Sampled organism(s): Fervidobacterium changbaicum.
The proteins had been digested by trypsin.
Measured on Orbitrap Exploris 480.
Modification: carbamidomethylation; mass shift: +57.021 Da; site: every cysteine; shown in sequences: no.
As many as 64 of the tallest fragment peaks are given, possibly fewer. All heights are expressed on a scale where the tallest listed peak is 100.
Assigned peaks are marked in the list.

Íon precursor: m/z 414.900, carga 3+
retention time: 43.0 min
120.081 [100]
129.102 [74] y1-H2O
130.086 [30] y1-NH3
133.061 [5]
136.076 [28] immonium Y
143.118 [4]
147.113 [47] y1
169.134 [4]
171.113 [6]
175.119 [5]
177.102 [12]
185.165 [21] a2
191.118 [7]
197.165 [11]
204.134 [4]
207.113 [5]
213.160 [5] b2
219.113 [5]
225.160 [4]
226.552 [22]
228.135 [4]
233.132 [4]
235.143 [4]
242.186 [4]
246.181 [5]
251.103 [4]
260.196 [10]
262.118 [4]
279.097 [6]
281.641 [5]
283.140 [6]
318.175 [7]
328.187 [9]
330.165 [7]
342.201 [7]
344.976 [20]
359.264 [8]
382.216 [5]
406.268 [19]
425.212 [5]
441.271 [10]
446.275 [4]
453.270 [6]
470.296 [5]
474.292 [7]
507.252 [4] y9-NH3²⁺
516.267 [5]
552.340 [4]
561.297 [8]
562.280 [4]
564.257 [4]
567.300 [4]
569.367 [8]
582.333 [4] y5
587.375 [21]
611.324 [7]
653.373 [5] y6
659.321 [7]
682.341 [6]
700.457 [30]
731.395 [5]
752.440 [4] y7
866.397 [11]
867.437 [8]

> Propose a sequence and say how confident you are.
LVYDVAHNIAK (prob. 95%)

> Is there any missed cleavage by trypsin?
None.

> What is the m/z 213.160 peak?
m/z 213.160 = b2; the first 2 residues (LV), charge 1+.